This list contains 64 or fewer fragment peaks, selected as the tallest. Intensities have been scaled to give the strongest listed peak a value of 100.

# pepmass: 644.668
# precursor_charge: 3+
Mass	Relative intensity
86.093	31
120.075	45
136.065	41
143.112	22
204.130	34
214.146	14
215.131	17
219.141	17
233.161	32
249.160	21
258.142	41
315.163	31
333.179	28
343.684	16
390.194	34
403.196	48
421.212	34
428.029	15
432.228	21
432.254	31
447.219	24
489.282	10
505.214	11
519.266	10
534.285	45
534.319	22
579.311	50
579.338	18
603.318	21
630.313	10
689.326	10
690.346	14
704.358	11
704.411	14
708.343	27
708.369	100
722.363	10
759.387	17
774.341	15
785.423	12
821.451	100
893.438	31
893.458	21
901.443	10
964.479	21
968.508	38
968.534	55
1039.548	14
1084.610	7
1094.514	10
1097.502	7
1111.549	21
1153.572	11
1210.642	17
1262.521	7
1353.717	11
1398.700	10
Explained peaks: {"y2 +GK": 204.130, "y3 +E": 333.179, "y5 +FV": 579.311, "y6 +E": 708.369, "y7 +L": 821.451, "y8 +F": 968.508, "y9 +A": 1039.548, "y11 +GG": 1153.572, "y14 +STG": 1398.700, "b2 +[+57.0215]-IS": 258.142, "b3 +Y": 421.212, "b4 +I": 534.285, "b6 +ST": 722.363, "b9 +GGG": 893.438, "b10 +A": 964.479, "b11 +F": 1111.549, "y3-H2O": 315.163, "y6-H2O": 690.346, "b3-H2O": 403.196, "b5-H2O": 603.318, "b6-H2O": 704.358}
Sequences that fit: {"[+57.0215]-ISYISTGGGAFLEFVEGK": "70%"}
Measured neutral mass: 1930.982 Da

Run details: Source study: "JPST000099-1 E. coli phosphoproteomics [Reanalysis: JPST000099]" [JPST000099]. Organism: Escherichia coli. Experimental condition: extract: phosphopeptide enrichment. For digestion, trypsin was used. The instrument was TripleTOF 5600.